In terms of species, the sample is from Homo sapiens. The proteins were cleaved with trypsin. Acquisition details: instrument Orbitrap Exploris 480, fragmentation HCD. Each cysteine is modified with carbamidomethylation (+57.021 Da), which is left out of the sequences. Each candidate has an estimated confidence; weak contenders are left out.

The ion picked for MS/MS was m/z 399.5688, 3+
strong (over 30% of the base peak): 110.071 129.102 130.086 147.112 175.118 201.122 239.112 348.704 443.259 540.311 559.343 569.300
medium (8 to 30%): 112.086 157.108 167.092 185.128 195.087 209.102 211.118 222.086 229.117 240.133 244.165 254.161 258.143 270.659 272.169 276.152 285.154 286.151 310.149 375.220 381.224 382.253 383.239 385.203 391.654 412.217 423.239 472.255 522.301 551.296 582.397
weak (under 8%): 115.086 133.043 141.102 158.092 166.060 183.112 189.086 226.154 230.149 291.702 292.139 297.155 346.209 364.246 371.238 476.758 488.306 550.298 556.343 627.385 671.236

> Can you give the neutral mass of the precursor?
Evaluating 3 × (m/z − 1.00728) gives 1195.685 Da.

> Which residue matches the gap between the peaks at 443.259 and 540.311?
With a residue mass of 97.053, proline (P) matches the gap of 97.052.

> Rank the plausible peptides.
TKKPTTPPAQK (0.99)

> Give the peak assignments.
147.11 → y1 +K
346.21 → y3 +AQ
443.26 → y4 +P
540.31 → y5 +P
270.66 → y5 2+
230.15 → b2 +TK
556.34 → b5 +KPT
129.10 → y1-H2O
130.09 → y1-NH3
258.14 → y2-NH3

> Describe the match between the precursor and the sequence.
The calculated m/z equals 399.5714; accordingly, the error equals -6.6 ppm.